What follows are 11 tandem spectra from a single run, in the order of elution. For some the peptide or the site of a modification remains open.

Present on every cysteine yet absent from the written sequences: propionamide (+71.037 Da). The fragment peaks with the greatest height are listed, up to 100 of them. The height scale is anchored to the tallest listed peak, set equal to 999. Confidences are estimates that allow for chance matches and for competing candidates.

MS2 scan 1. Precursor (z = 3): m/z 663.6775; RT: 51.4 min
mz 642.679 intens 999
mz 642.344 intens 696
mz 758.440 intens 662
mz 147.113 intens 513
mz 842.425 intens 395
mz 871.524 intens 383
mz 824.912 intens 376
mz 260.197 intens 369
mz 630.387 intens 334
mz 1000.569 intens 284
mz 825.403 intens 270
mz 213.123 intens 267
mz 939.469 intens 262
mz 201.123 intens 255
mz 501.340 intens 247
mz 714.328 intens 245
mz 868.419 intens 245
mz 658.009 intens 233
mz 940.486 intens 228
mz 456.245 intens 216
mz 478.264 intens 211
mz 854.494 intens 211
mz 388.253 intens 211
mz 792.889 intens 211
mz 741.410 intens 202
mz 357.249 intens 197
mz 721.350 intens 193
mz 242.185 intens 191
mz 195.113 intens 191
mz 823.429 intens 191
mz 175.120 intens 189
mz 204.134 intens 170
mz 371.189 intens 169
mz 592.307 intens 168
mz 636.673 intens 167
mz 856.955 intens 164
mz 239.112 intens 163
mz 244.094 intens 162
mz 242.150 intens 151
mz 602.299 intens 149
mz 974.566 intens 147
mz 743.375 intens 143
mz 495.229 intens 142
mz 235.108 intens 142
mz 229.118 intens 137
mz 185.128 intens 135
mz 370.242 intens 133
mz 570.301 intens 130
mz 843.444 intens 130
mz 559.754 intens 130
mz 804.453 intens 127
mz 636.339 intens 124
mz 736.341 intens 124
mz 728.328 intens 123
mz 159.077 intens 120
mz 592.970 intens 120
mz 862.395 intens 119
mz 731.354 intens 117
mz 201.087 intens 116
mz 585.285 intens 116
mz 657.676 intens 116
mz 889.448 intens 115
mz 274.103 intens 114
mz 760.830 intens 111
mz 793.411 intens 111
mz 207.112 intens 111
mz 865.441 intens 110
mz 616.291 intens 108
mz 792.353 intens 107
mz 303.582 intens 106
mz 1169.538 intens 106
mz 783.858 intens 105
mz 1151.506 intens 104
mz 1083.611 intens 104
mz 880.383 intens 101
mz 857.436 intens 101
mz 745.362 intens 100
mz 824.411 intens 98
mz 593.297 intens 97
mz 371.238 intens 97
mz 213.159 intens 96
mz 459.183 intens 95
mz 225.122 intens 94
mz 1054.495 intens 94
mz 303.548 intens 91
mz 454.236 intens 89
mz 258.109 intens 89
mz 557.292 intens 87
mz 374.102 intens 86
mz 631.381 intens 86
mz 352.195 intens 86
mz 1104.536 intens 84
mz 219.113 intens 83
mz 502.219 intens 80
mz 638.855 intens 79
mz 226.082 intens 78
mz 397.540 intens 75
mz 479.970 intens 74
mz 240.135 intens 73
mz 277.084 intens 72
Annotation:
m/z 147.113: y1 +K
m/z 260.197: y2 +L
m/z 388.253: y3 +Q
m/z 501.340: y4 +I
m/z 630.387: y5 +E
m/z 758.440: y6 +Q
m/z 871.524: y7 +L
m/z 1000.569: y8 +E
m/z 824.912: y13^2+
m/z 592.970: y14^3+ +K
m/z 213.123: b2 +[Formyl]-AL
m/z 456.245: b4 +KD
m/z 585.285: b5 +E
m/z 714.328: b6 +E
m/z 842.425: b7 +K
m/z 495.229: b8^2+ +M[Oxidation]
m/z 559.754: b9^2+ +E
m/z 616.291: b10^2+ +L
m/z 242.185: y2-18
m/z 370.242: y3-18
m/z 741.410: y6-17
m/z 854.494: y7-17
m/z 195.113: b2-18
m/z 824.411: b7-18
m/z 825.403: b7-17
m/z 736.341: b12-17^2+
m/z 185.128: a2
m/z 557.292: a5
m/z 642.344: parent-64^3+
m/z 657.676: parent-18^3+
m/z 658.009: parent-17^3+
m/z 371.189: int. ELQ
m/z 642.679: parent-64^3+ isotope
What it could be:
1. [Formyl]-ALKDEEKM[Oxidation]ELQEIQLK | good
PTMs: formylation on the N-terminus and oxidation on M8
Bond coverage: 14 of 15
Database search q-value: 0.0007

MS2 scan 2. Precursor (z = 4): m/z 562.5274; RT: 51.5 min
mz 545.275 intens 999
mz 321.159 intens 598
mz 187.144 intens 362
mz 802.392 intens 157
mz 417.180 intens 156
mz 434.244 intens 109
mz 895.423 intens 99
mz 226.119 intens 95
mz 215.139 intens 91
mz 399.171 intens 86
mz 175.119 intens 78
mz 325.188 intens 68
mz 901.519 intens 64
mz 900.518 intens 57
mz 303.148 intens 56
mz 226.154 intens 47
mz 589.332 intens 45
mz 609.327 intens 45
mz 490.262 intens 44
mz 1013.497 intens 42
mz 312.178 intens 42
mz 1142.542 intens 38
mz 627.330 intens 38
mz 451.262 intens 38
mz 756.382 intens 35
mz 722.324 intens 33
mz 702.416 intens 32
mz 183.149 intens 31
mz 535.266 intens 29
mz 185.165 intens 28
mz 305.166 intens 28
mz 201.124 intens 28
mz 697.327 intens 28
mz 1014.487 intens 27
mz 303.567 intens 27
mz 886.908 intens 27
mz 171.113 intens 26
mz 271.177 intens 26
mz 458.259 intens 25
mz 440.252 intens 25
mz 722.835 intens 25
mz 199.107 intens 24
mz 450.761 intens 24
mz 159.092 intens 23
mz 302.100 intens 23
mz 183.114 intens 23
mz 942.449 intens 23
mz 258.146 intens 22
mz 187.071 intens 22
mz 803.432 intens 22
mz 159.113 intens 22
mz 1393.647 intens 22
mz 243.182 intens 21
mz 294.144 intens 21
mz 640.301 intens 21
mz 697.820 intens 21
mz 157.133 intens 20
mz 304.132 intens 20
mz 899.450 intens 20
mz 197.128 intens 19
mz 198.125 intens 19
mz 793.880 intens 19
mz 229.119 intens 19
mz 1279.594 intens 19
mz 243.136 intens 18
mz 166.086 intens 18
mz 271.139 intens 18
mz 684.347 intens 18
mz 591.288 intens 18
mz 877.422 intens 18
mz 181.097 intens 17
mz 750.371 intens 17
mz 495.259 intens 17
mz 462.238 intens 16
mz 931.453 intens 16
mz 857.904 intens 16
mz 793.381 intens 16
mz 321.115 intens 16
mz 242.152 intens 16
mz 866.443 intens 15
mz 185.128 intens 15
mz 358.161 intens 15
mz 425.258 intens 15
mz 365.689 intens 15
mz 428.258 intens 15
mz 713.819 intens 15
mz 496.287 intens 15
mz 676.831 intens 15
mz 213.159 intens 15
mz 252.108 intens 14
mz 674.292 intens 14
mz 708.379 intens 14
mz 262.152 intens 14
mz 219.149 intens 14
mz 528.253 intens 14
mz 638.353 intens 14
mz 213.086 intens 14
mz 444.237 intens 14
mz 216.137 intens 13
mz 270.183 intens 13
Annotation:
m/z 175.119: y1 +R
m/z 312.178: y2 +H
m/z 425.258: y3 +L
m/z 627.330: y4 +W[Oxidation]
m/z 756.382: y5 +E
m/z 942.449: y6 +W
m/z 1013.497: y7 +A
m/z 1142.542: y8 +E
m/z 1279.594: y9 +H
m/z 640.301: y9^2+
m/z 1393.647: y10 +N
m/z 697.327: y10^2+
m/z 802.392: y12^2+ +PI
m/z 535.266: y12^3+
m/z 895.423: y14^2+ +GE
m/z 215.139: b2 +TL
m/z 458.259: b5 +GSV
m/z 609.327: y4-18
m/z 793.381: y12-18^2+
m/z 793.880: y12-17^2+
m/z 857.904: y13-18^2+
m/z 886.908: y14-17^2+
m/z 197.128: b2-18
m/z 440.252: b5-18
m/z 187.144: a2
m/z 258.146: int. LGS
m/z 325.188: int. PIN
m/z 591.288: int. PINHE
m/z 159.092: immonium W
What it could be:
1. TLGSVGEPINHEAWEW[Oxidation]LHR | good
PTMs: oxidation on W16
Bond coverage: 13 of 18
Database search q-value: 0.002

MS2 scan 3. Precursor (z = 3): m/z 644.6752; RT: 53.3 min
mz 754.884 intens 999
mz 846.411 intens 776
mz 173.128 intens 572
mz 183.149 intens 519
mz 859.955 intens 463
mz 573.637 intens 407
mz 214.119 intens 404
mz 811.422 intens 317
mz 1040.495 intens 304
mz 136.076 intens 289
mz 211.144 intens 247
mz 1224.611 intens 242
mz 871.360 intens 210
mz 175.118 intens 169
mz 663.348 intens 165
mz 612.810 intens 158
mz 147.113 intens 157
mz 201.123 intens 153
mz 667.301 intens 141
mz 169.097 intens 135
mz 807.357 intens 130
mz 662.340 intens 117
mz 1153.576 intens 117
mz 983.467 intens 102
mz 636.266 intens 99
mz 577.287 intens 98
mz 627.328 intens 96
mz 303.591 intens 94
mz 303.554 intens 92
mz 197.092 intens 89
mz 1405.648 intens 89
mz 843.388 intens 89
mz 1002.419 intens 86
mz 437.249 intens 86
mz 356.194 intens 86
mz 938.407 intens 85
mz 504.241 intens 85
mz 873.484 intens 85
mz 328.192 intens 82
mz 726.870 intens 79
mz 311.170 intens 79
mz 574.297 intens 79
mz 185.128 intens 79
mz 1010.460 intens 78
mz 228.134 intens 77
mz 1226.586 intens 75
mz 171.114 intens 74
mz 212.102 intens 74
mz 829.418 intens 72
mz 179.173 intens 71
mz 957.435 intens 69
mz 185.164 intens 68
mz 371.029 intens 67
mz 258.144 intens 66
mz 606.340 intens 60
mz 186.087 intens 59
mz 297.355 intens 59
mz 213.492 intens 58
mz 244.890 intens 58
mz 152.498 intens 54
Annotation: nothing assigned
What it could be: no confident match

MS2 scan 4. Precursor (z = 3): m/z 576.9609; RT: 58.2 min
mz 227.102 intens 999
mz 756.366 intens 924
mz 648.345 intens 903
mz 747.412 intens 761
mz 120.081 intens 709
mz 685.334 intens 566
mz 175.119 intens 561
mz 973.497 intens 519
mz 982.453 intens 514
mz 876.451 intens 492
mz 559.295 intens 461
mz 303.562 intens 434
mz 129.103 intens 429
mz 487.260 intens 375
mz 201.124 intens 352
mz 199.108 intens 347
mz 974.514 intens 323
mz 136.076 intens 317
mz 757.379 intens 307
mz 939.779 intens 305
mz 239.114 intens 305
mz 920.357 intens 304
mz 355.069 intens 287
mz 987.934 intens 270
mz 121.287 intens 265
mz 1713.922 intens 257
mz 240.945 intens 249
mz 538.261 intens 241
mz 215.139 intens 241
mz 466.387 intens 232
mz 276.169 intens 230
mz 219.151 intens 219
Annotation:
m/z 175.119: y1 +R
m/z 276.169: y2 +T
m/z 648.345: y5 +AW[Oxidation]V
m/z 747.412: y6 +V
m/z 876.451: y7 +E
m/z 973.497: y8 +P
m/z 487.260: y8^2+
m/z 239.114: b2 +TH
m/z 538.261: b5 +IAD
m/z 685.334: b6 +F
m/z 756.366: b7 +A
m/z 982.453: b9 +PE
m/z 559.295: y4-18
m/z 199.108: int. PE-28
m/z 201.124: int. VT
m/z 227.102: int. PE
m/z 120.081: immonium F
What it could be:
1. THIADFAPEVAW[Oxidation]VTR | fair

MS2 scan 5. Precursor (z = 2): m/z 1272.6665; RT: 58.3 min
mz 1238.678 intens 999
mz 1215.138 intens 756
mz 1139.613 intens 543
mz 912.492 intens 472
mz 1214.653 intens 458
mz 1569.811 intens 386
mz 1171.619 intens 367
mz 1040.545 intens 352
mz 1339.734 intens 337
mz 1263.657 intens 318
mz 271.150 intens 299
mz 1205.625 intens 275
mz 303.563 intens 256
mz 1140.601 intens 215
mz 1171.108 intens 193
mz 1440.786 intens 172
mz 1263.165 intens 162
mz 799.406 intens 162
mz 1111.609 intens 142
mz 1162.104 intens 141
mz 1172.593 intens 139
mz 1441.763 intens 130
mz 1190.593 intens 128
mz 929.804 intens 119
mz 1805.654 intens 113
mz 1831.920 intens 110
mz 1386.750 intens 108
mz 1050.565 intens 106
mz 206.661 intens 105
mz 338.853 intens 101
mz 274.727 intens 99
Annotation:
m/z 1215.138: y24^2+
m/z 271.150: b2 +NR
m/z 799.406: b8
m/z 912.492: b9 +I
m/z 1040.545: b10 +Q
m/z 1139.613: b11 +V
m/z 1238.678: b12 +V
m/z 1339.734: b13 +T
m/z 1440.786: b14 +T
m/z 1569.811: b15 +E
m/z 1171.108: b23^2+
m/z 1214.653: b24^2+ +S
m/z 1162.104: b23-18^2+
m/z 1205.625: b24-18^2+
m/z 1263.165: parent-18^2+
m/z 1263.657: parent-17^2+
m/z 1171.619: b23^2+ isotope
What it could be:
1. NRPSSGSLIQVVTTEGKTELTAASP at M+1 | firm
PTMs: none
Bond coverage: 12 of 24
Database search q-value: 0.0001
Protein: Dihydropteridine reductase (QDPR, Q3T0Z7)
Species: Bos taurus

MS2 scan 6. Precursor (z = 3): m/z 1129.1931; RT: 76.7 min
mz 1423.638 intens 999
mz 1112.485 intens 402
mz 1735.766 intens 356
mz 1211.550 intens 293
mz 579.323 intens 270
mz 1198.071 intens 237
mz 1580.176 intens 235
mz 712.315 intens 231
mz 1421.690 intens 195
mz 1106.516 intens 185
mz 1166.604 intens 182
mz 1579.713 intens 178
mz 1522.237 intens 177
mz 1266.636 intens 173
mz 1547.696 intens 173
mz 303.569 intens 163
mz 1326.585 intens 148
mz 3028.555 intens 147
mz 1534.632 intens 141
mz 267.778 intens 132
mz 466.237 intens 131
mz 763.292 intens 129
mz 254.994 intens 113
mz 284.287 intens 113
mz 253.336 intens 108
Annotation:
m/z 466.237: y3 +QYR
m/z 579.323: y4 +I
m/z 1112.485: y9
m/z 1211.550: y10 +V
m/z 1326.585: y11 +D
m/z 1423.638: y12 +P
m/z 712.315: y12^2+
m/z 1735.766: y15 +PSQ
m/z 1198.071: y21^2+
What it could be:
1. NLNSDMDSILASLKM[Oxidation]PSQPDVSSDEDIQYR at M+1 | fair
2. NLN[Deamidated]SDMDSILASLKM[Oxidation]PSQPDVSSDEDIQYR | speculative
3. NLNSDM[Oxidation]DSILASLKMPSQPDVSSDEDIQYR at M+1 | speculative

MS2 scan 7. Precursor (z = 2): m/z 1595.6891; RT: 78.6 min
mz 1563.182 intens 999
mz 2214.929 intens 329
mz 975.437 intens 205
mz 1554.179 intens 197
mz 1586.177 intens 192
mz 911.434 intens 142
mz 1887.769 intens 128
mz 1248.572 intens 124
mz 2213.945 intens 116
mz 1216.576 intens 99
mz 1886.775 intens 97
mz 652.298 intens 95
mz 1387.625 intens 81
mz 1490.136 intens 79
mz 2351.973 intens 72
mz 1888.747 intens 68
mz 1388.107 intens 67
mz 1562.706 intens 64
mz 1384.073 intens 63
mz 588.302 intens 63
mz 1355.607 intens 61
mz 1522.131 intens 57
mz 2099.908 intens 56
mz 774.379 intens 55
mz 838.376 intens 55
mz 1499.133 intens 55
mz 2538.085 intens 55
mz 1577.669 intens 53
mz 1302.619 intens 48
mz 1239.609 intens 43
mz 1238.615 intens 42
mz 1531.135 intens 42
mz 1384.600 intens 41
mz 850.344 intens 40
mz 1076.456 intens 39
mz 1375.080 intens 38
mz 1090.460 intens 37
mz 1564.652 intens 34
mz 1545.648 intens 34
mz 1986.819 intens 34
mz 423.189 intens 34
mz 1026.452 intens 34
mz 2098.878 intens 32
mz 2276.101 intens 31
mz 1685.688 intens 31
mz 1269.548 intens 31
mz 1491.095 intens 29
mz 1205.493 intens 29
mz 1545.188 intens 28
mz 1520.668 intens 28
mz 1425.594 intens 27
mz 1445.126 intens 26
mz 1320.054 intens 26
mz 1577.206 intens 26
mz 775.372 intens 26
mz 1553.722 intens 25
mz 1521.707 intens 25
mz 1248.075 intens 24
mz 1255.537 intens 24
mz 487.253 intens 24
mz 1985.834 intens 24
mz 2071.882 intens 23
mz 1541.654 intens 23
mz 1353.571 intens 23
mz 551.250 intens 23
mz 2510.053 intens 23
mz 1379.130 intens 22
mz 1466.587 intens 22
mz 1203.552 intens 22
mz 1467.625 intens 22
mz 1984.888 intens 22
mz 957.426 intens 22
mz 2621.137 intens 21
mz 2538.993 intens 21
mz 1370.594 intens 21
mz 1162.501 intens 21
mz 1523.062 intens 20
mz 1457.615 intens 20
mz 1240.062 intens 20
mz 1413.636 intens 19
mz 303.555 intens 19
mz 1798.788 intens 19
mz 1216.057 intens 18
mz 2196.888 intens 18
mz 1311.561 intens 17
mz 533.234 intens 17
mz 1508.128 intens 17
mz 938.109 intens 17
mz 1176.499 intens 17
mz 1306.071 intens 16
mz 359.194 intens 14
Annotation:
m/z 423.189: y3 +M[Oxidation]EK
m/z 551.250: y4 +Q
m/z 652.298: y5 +T
m/z 838.376: y6 +W
m/z 975.437: y7 +H
m/z 1090.460: y8 +D
m/z 1203.552: y9 +L
m/z 1302.619: y10 +V
m/z 1984.888: y16
m/z 1248.572: y20^2+
m/z 1306.071: y21^2+ +D
m/z 1387.625: y22^2+ +Y
m/z 1445.126: y23^2+ +D
m/z 850.344: b6
m/z 1076.456: b8 +PE
m/z 1205.493: b9 +E
m/z 1685.688: b13
m/z 1887.769: b15 +SD
m/z 1986.819: b16 +V
m/z 2099.908: b17 +L
m/z 2214.929: b18 +D
m/z 2351.973: b19 +H
m/z 1176.499: b19^2+
m/z 2538.085: b20 +W
m/z 1269.548: b20^2+
m/z 1320.054: b21^2+ +T
m/z 1384.073: b22^2+ +Q
m/z 1457.615: b23^2+ +M[Oxidation]
m/z 1522.131: b24^2+ +E
m/z 359.194: y3-64
m/z 487.253: y4-64
m/z 533.234: y4-18
m/z 588.302: y5-64
m/z 774.379: y6-64
m/z 911.434: y7-64
m/z 957.426: y7-18
m/z 1238.615: y10-64
m/z 1240.062: y20-17^2+
m/z 1355.607: y22-64^2+
m/z 2196.888: b18-18
m/z 2621.137: b21-18
m/z 1311.561: b21-17^2+
m/z 1375.080: b22-18^2+
m/z 1563.182: parent-64^2+
m/z 1586.177: parent-18^2+
m/z 1239.609: y10-64 isotope
What it could be:
1. WNDYDRPEEFN[Deamidated]FASDVLDHWTQM[Oxidation]EK at M+1 | good
PTMs: deamidation on N11 and oxidation on M23
Bond coverage: 18 of 24
Protein: Acyl-coenzyme A synthetase ACSM1, mitochondrial (ACSM1, Q9BEA2)
Species: Bos taurus

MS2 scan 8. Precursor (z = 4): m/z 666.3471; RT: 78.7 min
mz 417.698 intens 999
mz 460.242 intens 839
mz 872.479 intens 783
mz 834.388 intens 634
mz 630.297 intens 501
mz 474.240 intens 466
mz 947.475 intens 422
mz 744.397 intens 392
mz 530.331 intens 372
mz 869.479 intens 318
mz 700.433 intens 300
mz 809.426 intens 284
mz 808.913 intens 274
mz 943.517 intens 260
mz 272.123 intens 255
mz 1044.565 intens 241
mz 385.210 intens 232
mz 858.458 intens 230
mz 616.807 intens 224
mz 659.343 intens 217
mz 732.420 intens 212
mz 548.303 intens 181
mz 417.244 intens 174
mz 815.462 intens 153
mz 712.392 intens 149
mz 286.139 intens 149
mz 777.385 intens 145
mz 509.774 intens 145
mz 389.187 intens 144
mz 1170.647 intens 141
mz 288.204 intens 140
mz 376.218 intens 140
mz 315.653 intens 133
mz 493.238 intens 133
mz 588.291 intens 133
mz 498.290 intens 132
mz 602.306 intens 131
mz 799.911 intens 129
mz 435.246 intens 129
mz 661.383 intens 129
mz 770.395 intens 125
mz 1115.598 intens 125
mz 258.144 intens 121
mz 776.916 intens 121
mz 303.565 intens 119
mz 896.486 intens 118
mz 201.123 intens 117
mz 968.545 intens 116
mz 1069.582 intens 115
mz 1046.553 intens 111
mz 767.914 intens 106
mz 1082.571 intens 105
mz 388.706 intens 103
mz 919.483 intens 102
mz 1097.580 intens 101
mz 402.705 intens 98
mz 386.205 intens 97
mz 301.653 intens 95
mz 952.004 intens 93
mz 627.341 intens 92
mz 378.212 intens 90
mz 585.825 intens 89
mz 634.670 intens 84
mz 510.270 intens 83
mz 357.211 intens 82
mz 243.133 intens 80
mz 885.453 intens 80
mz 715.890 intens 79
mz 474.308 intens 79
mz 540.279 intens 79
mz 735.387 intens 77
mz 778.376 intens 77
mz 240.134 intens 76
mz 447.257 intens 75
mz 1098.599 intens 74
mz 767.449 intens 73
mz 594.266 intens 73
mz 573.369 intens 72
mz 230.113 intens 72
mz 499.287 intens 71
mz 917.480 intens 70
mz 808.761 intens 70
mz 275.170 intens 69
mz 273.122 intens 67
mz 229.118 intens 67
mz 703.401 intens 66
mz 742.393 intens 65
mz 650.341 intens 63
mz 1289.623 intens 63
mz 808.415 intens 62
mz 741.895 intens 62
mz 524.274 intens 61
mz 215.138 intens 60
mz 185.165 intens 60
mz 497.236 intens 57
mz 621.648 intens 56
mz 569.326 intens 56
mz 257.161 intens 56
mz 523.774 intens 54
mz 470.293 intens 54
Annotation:
m/z 275.170: y2 +QK
m/z 376.218: y3 +T
m/z 447.257: y4 +A
m/z 548.303: y5 +T
m/z 661.383: y6 +I
m/z 732.420: y7 +A
m/z 869.479: y8 +H
m/z 435.246: y8^2+
m/z 968.545: y9 +V
m/z 1069.582: y10 +T
m/z 357.211: y10^3+
m/z 1170.647: y11 +T
m/z 585.825: y11^2+
m/z 659.343: y12^2+ +M[Oxidation]
m/z 715.890: y13^2+ +L
m/z 744.397: y14^2+ +G
m/z 808.913: y15^2+ +E
m/z 858.458: y16^2+ +V
m/z 943.517: y18^2+ +GI
m/z 378.212: b3 +[Formyl]-VIH
m/z 493.238: b4 +D
m/z 630.297: b5 +H
m/z 315.653: b5^2+
m/z 389.187: b6^2+ +F
m/z 834.388: b7 +G
m/z 417.698: b7^2+
m/z 947.475: b8 +I
m/z 474.240: b8^2+
m/z 1046.553: b9 +V
m/z 523.774: b9^2+
m/z 588.291: b10^2+ +E
m/z 616.807: b11^2+ +G
m/z 257.161: y2-18
m/z 258.144: y2-17
m/z 627.341: y12-64^2+
m/z 650.341: y12-18^2+
m/z 735.387: y14-18^2+
m/z 776.916: y15-64^2+
m/z 799.911: y15-18^2+
m/z 602.306: a5
m/z 919.483: a8
m/z 201.123: int. TV
m/z 215.138: int. IT
m/z 229.118: int. VE
m/z 230.113: int. TQ
m/z 286.139: int. VEG
m/z 524.274: b9^2+ isotope
What it could be:
1. [Formyl]-VIHDHFGIVEGLM[Oxidation]TTVHAITATQK | good
PTMs: formylation on the N-terminus and oxidation on M13
Bond coverage: 20 of 23
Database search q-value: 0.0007
Protein: Glyceraldehyde-3-phosphate dehydrogenase (GAPDH, P10096)
Species: Bos taurus

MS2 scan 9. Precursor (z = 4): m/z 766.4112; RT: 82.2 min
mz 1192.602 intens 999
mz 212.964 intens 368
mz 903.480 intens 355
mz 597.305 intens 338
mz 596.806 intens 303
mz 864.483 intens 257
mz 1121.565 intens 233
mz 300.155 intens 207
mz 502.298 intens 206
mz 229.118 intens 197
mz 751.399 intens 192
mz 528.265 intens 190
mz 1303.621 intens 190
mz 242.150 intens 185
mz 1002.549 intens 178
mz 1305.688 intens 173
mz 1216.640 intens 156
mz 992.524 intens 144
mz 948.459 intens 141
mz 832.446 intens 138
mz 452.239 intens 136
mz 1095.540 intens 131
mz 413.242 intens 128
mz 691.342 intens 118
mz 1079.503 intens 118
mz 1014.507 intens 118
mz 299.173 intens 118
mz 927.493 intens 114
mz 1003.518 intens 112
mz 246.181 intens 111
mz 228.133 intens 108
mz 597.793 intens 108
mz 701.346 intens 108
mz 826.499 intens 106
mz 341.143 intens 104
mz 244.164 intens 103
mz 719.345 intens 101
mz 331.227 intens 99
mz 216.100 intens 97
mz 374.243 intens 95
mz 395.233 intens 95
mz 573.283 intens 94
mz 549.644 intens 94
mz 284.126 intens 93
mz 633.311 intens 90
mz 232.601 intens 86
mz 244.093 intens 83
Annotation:
m/z 246.181: y2 +VK
m/z 751.399: y6
m/z 864.483: y7 +I
m/z 1095.540: y9 +GC
m/z 1192.602: y10 +P
m/z 596.806: y10^2+
m/z 832.446: b8
m/z 903.480: b9 +A
m/z 452.239: b9^2+
m/z 1002.549: b10 +V
m/z 1216.640: b12 +VD
m/z 1303.621: y11-17
m/z 528.265: b5-17
m/z 701.346: b7-18
m/z 228.133: int. IN
m/z 229.118: int. DL
m/z 242.150: int. IQ
m/z 300.155: int. IDA
m/z 413.242: int. LIDA
m/z 597.305: y10^2+ isotope
What it could be:
1. DKTISSSLAVVDLIDAIQPGCINYDLVK at M+1 | good
PTMs: only the fixed ones
Bond coverage: 9 of 27
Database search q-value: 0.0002
Protein: Plastin-3 (PLS3, A7E3Q8)
Species: Bos taurus

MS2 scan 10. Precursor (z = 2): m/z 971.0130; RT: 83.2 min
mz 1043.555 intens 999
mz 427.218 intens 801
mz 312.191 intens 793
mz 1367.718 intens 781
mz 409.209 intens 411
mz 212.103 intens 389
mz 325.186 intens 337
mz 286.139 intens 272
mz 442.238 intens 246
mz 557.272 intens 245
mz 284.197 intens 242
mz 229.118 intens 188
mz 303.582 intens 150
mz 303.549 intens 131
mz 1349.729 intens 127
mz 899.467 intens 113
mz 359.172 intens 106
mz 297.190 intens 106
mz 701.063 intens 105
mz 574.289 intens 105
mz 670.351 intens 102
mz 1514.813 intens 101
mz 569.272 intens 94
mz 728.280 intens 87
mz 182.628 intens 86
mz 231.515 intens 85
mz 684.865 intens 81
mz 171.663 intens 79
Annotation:
m/z 442.238: y4
m/z 557.272: y5 +D
m/z 670.351: y6 +I
m/z 1043.555: y9 +PYL
m/z 1367.718: y12 +PNL
m/z 1514.813: y13 +F
m/z 312.191: b3 +[Formyl]-LGL
m/z 427.218: b4 +D
m/z 574.289: b5 +F
m/z 1349.729: y12-18
m/z 409.209: b4-18
m/z 284.197: a3
m/z 212.103: int. PN
m/z 229.118: int. LD
m/z 286.139: int. GLD
m/z 325.186: int. PNL
m/z 359.172: int. FPN
What it could be:
1. [Formyl]-LGLDFPNLPYLIDGTHK | tentative

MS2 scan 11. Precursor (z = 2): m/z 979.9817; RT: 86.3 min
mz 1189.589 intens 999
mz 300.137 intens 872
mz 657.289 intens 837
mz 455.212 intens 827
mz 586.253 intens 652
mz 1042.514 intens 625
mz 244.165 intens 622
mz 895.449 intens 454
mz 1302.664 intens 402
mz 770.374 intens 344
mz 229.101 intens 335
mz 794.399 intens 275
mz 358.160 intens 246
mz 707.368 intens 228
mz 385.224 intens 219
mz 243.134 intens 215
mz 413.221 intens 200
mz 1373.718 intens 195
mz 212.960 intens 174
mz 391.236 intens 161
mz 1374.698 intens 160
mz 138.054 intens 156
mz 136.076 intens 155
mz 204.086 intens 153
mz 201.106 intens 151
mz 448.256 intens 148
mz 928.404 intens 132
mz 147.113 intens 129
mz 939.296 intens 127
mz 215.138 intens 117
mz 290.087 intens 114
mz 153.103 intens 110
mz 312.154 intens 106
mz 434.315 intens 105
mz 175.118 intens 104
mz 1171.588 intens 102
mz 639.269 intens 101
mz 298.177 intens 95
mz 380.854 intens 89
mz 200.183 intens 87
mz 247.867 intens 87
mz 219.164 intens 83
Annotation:
m/z 147.113: y1 +K
m/z 244.165: y2 +P
m/z 391.236: y3 +F
m/z 448.256: y4 +G
m/z 707.368: y7 +GTT
m/z 794.399: y8 +S
m/z 895.449: y9 +T
m/z 1042.514: y10 +F
m/z 1189.589: y11 +F
m/z 1302.664: y12 +I
m/z 1373.718: y13 +A
m/z 243.134: b2 +[Formyl]-TL
m/z 358.160: b3 +D
m/z 455.212: b4 +P
m/z 586.253: b5 +M
m/z 657.289: b6 +A
m/z 770.374: b7 +I
m/z 1171.588: y11-18
m/z 215.138: a2
m/z 201.106: int. PM-28
m/z 229.101: int. PM
m/z 300.137: int. PMA
m/z 413.221: int. PMAI
What it could be:
1. [Formyl]-TLDPMAIFFTSGTTGFPK | good
PTMs: formylation on the N-terminus
Bond coverage: 14 of 17
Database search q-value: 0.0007
Protein: Acyl-coenzyme A synthetase ACSM1, mitochondrial (ACSM1, Q9BEA2)
Species: Bos taurus

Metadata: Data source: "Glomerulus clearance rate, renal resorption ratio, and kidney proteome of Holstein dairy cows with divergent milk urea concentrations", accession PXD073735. Origin (species): Bos taurus. Sample details: strain: German Holstein; material: kidney cortex and medulla; medium: total mixed ration, 15% crude protein. Protein digestion was performed with trypsin. What were the spectra measured on? Q Exactive HF.